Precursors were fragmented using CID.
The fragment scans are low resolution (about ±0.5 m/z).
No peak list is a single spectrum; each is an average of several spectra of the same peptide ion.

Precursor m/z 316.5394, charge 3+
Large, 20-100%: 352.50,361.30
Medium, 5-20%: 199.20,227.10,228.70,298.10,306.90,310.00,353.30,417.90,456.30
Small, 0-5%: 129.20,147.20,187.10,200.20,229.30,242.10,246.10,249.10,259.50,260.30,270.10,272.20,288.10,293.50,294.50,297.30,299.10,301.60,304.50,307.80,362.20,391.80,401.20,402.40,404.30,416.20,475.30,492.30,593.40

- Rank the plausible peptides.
  LIQHPLVK (0.99)

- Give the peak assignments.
  y6++ at 361.30 | y7++ at 417.90 | a2 at 199.20 | b2 at 227.10 | y4++ at 228.70 | y4 at 456.30 | b4-NH3 at 475.30 | y5++ at 297.30 | b4 at 492.30

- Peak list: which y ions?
  y4, y5, y6 and y7.

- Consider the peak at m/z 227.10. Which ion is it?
  m/z 227.10 represents b2, namely the first 2 residues (LI), charge 1+.

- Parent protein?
  5'-deoxynucleotidase hdd1 (hdd1, P87242), residues 169 to 176.

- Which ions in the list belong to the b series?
  b2 and b4.